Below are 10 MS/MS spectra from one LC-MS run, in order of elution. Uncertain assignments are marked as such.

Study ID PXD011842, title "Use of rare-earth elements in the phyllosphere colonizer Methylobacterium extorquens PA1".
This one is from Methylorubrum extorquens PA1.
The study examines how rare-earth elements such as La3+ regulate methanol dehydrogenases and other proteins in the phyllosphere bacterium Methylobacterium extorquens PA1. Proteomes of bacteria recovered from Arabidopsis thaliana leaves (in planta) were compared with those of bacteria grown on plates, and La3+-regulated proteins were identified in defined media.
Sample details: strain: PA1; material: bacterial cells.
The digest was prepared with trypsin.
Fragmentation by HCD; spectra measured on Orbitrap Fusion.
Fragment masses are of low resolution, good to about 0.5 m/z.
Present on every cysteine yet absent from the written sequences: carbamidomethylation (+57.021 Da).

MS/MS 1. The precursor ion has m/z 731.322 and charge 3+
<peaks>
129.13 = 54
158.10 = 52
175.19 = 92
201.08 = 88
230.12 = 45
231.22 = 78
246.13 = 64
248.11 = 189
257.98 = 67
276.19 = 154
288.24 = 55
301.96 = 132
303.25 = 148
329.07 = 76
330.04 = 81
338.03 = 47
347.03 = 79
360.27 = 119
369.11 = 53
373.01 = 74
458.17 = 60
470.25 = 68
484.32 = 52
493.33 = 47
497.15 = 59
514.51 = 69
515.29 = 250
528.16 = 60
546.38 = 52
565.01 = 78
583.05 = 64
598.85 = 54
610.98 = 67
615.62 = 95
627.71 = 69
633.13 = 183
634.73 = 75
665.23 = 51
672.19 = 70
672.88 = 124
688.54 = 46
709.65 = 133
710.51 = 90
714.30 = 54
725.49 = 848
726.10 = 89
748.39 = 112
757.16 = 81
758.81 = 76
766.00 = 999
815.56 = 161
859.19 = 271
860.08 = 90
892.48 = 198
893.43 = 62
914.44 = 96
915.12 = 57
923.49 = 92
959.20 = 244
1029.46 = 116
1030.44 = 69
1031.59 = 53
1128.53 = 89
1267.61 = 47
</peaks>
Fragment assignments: y1-NH3 158.10, y1 175.19, y2 246.13, a2 248.11, b2 276.19, y3 360.27, y10 2+ 515.29, y5 546.38, y11 2+ 565.01, y12 2+ 615.62, y13 2+ 672.88, p-H2O 3+ 725.49, y7 748.39, y15 2+ 766.00, y16 2+ 815.56, y17 2+ 859.19, y9 892.48, y9 M+1 893.43, y18-H2O 2+ 914.44, y18 2+ 923.49, y19 2+ 959.20, y10 1029.46, y10 M+1 1030.44, y11 1128.53
Best hit: QFAESVGEN(deam)TVHGSDSADNAR, 95%
Modified residues: deamidation on N9
Backbone bonds with an ion: 15 of 20
Species: Methylorubrum extorquens
Neutral mass: 2190.944 Da

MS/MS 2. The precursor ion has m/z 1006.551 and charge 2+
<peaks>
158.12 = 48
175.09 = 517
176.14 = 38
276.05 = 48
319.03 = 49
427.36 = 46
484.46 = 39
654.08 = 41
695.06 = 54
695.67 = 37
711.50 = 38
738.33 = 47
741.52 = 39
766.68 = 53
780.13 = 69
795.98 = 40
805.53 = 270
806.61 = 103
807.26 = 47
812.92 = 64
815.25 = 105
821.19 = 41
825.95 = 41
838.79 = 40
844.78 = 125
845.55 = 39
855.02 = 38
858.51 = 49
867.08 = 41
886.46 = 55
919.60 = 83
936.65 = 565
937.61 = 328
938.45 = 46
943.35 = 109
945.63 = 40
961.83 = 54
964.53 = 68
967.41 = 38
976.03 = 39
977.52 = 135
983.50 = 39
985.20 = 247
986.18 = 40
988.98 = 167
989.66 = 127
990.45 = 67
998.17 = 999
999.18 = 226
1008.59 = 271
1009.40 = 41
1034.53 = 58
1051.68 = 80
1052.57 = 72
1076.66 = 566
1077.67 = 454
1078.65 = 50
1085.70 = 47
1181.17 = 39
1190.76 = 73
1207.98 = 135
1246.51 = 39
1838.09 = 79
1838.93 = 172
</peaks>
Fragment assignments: y1-NH3 158.12, y1 175.09, y6 766.68, b7 805.53, b7 M+1 806.61, y8-NH3 or b16 2+ 919.60, y8 936.65, y8 M+1 937.61, b8 961.83, y9-NH3 1034.53, y9 1051.68, b9 1076.66, b9 M+1 1077.67, y10-NH3 1190.76, b16 1838.09
Best hit: KLLTHPDRN(deam)GIVYTLDR, 55%
Neutral mass: 2011.087 Da

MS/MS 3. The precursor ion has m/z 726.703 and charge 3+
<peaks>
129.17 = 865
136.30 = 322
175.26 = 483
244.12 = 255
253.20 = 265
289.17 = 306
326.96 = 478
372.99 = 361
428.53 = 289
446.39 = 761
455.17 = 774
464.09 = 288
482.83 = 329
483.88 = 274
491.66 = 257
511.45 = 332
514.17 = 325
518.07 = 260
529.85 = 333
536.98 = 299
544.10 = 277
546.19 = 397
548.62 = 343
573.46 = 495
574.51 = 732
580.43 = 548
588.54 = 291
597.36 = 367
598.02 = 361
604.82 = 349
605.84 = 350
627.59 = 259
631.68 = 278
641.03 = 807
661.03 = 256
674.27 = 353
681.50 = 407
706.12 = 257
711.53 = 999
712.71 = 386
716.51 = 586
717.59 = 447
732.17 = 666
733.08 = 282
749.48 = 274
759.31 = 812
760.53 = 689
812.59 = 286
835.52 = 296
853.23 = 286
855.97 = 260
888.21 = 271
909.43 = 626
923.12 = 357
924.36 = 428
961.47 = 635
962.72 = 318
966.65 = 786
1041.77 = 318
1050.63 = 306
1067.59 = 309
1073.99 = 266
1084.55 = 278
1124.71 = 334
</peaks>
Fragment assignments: b2 2+ 136.30, y1 175.26, b4 2+ 244.12, b2-H2O 253.20, b5 588.54, y6 597.36, y7 711.53, y7 M+1 712.71, b6 716.51, y15 2+ 732.17, y8 812.59, y9 909.43, y10 966.65, y11 1067.59
Best hit: (carb)-KVTDTQPGQLTGPTNGPNGPR, 65%
Neutral mass: 2177.087 Da

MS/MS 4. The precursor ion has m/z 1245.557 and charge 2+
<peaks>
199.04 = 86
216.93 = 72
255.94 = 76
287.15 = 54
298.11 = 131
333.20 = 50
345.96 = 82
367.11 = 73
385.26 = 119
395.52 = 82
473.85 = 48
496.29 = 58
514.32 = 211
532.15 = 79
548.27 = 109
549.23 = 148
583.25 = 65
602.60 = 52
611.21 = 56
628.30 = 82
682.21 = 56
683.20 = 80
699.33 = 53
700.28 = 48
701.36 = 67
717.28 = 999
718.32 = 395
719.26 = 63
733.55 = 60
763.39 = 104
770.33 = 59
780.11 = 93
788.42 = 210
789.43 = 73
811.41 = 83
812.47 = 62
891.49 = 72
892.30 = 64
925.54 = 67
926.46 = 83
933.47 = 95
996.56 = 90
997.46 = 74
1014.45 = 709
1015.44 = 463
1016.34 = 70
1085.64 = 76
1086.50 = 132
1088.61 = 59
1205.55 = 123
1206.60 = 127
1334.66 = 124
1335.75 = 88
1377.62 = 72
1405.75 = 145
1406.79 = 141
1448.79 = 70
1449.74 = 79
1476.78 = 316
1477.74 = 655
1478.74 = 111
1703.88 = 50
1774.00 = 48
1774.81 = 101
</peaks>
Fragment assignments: b2-NH3 287.15, y3 333.20, y5-NH3 532.15, b4 548.27, y5 549.23, y7-H2O 699.33, y7 717.28, y7 M+1 718.32, b7 763.39, y8-H2O 770.33, y8 788.42, y8 M+1 789.43, b9 891.49, y10 1014.45, y10 M+1 1015.44, y11 1085.64, b11-H2O 1088.61, b12 1205.55, b13 1334.66, b13 M+1 1335.75, a14 1377.62, b14 1405.75, b14 M+1 1406.79, a15 1448.79, b15 1476.78, b18 1774.00
Best hit: FREN(deam)GSAGASQVEAAPEAPASEENA, 85% or FR(cit)ENGSAGASQVEAAPEAPASEENA, 5%
Modified residues: deamidation on N4
Backbone bonds with an ion: 11 of 24
Species: Methylorubrum extorquens
Neutral mass: 2489.099 Da

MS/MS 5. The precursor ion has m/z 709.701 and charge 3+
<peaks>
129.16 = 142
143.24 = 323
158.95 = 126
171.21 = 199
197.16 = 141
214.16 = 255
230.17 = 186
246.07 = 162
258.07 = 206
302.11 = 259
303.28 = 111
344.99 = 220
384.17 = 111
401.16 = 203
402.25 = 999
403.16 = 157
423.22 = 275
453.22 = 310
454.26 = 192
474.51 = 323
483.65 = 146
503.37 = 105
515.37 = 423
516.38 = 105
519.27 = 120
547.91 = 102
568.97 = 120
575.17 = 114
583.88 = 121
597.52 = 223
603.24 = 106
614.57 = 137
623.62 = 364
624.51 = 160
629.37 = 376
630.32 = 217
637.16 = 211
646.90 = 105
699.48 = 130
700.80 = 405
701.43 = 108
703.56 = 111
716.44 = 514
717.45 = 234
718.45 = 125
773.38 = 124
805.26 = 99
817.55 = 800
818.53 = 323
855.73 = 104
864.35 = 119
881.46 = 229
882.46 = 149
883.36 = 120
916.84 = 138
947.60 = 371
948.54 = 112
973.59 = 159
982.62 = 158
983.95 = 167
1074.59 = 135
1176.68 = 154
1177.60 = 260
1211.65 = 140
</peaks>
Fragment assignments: a2 143.24, b2 171.21, b3 302.11, b4 401.16, y4 402.25, y4 M+1 403.16, y5 515.37, y5 M+1 516.38, b11-H2O 2+ 568.97, b12-H2O 2+ 597.52, y13 2+ 623.62, y6 629.37, b13-H2O 2+ 646.90, y7 716.44, y7 M+1 717.45, y8 817.55, y8 M+1 818.53, y17 2+ or b8-NH3 864.35, b8 881.46, b8 M+1 882.46, y10 973.59, b9 982.62, y11 1074.59, b12 1211.65
Best hit: AVMVVHN(deam)ETATGVTSNIGAVR, 90%
Modified residues: deamidation on N7
Backbone bonds with an ion: 13 of 20
Neutral mass: 2126.081 Da

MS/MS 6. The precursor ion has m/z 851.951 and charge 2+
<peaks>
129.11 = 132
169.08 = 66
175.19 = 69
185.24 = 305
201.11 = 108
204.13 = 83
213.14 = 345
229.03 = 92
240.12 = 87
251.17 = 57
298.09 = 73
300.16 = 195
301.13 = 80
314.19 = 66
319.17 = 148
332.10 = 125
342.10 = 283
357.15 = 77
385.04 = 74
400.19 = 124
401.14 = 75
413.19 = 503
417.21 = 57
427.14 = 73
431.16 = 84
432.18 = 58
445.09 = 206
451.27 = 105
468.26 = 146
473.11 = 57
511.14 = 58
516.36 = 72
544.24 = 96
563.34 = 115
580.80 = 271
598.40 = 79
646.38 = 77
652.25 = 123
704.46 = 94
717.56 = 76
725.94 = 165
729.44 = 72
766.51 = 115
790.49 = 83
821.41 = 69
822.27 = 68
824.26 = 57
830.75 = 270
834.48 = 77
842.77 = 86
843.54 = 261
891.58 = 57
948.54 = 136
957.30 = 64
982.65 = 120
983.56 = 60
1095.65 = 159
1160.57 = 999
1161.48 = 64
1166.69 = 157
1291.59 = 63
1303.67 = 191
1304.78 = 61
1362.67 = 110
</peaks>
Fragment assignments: b3 400.19, b6-NH3 704.46, b12 2+ 725.94, y6 766.51, y8 982.65, y8 M+1 983.56, y9 1095.65, y10 1166.69, y11 1303.67, y11 M+1 1304.78
Best hit: (carb)-EKVHALTDRFPIYA, 85%
Modified residues: carbamylation on the N-terminus
Backbone bonds with an ion: 6 of 13
Species: Methylorubrum extorquens
Neutral mass: 1701.887 Da

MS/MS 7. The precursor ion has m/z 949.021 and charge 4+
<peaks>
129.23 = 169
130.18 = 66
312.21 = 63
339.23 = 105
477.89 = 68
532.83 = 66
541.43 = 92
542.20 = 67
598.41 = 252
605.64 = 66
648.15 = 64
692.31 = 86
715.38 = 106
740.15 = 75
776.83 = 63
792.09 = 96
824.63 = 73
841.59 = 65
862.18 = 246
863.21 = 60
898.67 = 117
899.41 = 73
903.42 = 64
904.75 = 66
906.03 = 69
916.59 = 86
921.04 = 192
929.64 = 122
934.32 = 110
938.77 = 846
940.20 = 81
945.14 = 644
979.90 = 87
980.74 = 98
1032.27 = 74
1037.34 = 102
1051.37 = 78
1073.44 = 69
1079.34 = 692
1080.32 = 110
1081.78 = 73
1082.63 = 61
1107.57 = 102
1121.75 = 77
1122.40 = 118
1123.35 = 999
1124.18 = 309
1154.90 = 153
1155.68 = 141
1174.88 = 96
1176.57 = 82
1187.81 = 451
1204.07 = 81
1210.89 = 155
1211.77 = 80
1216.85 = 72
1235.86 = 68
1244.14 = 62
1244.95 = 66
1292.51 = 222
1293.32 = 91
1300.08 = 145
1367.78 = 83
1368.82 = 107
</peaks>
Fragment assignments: y1-H2O 129.23, b4-H2O 312.21, b10 2+ 477.89, y10 2+ or b6-H2O 541.43, y11 2+ 598.41, b21 3+ 715.38, y23 3+ 792.09, b9 841.59, b19 2+ 979.90, y31 3+ 1079.34, y10 1081.78, b22 2+ 1107.57, y22 2+ 1123.35, y25 2+ 1292.51, b26 2+ 1300.08, y13 1367.78
Best hit: (carb)-AASGTKPNALQQPLKPSPELAAIVGDNPLPRGEVVSK, 40%
Neutral mass: 3792.055 Da

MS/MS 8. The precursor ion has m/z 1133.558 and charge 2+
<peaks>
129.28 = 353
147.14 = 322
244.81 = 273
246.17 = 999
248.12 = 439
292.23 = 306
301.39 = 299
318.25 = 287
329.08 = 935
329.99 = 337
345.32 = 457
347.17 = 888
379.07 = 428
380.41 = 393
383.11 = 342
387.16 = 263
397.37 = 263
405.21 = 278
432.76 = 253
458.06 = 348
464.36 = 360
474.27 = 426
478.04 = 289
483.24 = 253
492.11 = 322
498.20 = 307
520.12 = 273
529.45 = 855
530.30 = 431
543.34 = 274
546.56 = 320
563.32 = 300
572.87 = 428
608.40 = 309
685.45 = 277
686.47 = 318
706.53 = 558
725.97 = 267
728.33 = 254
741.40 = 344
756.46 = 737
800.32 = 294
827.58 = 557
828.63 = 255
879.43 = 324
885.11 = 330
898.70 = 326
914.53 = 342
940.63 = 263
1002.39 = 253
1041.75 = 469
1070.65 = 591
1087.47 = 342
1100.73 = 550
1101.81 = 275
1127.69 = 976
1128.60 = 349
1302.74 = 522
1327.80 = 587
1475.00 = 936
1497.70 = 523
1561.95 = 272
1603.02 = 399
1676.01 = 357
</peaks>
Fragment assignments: y1 147.14, y2 246.17, y3 345.32, b3 347.17, b4 478.04, y5 529.45, a5 563.32, y7 685.45, y8 756.46, y9 827.58, y9 M+1 828.63, y10 898.70, y12 1100.73, y12 M+1 1101.81, y18 1676.01
Best hit: VSCMLDSN(deam)GSNTTAAAGVALVVK, 55% or VSCMLDSNGSN(deam)TTAAAGVALVVK, 45%
Neutral mass: 2265.101 Da

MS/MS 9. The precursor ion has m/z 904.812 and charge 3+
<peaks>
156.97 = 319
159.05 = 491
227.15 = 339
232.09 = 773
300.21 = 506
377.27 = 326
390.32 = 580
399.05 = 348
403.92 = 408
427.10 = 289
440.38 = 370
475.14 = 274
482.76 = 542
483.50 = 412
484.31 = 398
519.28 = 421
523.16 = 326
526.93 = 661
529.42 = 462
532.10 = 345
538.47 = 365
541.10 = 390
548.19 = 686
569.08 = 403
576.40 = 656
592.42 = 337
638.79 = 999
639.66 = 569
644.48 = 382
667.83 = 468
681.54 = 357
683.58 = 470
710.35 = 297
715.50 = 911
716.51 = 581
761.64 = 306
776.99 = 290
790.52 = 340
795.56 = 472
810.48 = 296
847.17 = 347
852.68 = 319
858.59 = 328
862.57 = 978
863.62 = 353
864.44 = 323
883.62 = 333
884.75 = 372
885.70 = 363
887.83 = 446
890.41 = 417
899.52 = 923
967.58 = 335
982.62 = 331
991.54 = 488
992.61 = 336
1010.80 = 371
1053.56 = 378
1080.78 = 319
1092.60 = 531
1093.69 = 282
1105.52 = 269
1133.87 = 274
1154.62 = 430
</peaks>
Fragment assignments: none made
Best hit: no peptide assigned
Neutral mass: 2711.414 Da

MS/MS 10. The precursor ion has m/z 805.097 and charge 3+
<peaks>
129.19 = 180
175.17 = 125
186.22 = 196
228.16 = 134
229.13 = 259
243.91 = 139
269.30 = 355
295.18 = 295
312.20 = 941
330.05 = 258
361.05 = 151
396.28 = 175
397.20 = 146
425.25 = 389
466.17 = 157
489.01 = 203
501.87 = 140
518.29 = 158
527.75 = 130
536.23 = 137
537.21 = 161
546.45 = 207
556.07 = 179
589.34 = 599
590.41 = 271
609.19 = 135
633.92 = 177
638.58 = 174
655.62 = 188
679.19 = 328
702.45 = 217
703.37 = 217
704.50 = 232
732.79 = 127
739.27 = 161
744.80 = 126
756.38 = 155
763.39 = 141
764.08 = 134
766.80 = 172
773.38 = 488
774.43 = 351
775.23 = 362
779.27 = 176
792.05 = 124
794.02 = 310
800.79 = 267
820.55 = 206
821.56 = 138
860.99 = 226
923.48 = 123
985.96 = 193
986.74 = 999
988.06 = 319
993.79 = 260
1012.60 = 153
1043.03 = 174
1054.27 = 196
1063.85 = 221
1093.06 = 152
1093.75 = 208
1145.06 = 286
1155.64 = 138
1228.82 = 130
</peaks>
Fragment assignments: y1 175.17, b2 229.13, y5 2+ 295.18, b3-H2O 312.20, b3 330.05, b4-H2O 425.25, y5 589.34, y5 M+1 590.41, y12 2+ 679.19, y6 702.45, b7-H2O or y7-NH3 756.38, y14 2+ 764.08, y7 773.38, y15 2+ 820.55, y18 2+ 985.96, y19 2+ 1043.03, y20 2+ 1093.06, y11 1228.82
Best hit: (carb)-GQTISEDLGIKLENVALPM(ox)LGR, 90%
Modified residues: carbamylation on the N-terminus and oxidation on M19
Backbone bonds with an ion: 11 of 21
Neutral mass: 2412.269 Da